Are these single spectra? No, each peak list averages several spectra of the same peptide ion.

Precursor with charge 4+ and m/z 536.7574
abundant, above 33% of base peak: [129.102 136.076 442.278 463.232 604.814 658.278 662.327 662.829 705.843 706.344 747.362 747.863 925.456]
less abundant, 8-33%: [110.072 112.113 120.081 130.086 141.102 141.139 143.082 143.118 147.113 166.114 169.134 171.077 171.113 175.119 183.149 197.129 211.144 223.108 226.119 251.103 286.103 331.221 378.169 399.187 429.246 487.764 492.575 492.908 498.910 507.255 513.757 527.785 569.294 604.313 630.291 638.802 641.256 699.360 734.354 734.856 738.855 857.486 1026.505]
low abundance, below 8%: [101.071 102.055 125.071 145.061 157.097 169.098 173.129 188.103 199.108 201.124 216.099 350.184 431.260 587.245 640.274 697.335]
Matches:
- DGDNKGAPLSYTPEHMVNAK 0.90
Formula: C91H142N26O32S
Labelled peaks: 102.055 -> imm(E), 110.072 -> imm(H), 129.102 -> y(1)-H2O, 130.086 -> y(1)-NH3, 136.076 -> imm(Y), 145.061 -> a(2), 147.113 -> y(1), 201.124 -> y(2)-NH3, 226.119 -> int(GAP), 350.184 -> y(6)²⁺, 378.169 -> b(8)²⁺, 431.260 -> y(4), 463.232 -> y(8)²⁺, 513.757 -> y(9)²⁺, 587.245 -> b(6), 630.291 -> y(11)-NH3²⁺, 638.802 -> y(11)²⁺, 640.274 -> b(7)-H2O, 641.256 -> b(7)-NH3, 658.278 -> b(7), 699.360 -> y(6), 925.456 -> y(8), 1026.505 -> y(9)

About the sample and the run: The sample material stems from Escherichia coli. MS/MS fragmentation: HCD.